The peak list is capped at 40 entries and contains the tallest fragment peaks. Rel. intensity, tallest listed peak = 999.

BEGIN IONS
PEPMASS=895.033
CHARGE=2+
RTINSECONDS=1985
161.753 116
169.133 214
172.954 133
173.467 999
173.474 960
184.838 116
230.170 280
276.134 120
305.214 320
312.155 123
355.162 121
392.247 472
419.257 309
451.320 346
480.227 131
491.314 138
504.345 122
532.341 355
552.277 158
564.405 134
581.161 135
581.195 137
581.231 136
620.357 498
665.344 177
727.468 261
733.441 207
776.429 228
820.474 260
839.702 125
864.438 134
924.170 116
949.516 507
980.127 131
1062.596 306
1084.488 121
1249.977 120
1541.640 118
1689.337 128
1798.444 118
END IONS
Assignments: 451.320: y1; 564.405: y2; 727.468: y3; 392.247: b1; 491.314: b2; 620.357: b3; 733.441: b4; 820.474: b5; 949.516: b6; 1062.596: b7; 305.214: tag ion
Best match: (itraq8)-SVELSELYLK(itraq8)
Confidence: 0.99
Next best: none close
Modified residues: an iTRAQ 8-plex tag on the N-terminus and an iTRAQ 8-plex tag on K10
Elemental formula: C68[13C]14H137N17[15N]2O24
Matched intensity: 36%
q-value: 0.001
Species: Saccharomyces cerevisiae
Neutral mass: 1788.051 Da
Order not fixed by the main ion series: none

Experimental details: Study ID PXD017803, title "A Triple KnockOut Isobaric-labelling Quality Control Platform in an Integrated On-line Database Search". The sample originates from Saccharomyces cerevisiae. Enzyme used for proteolysis: trypsin. Fragmentation used: HCD.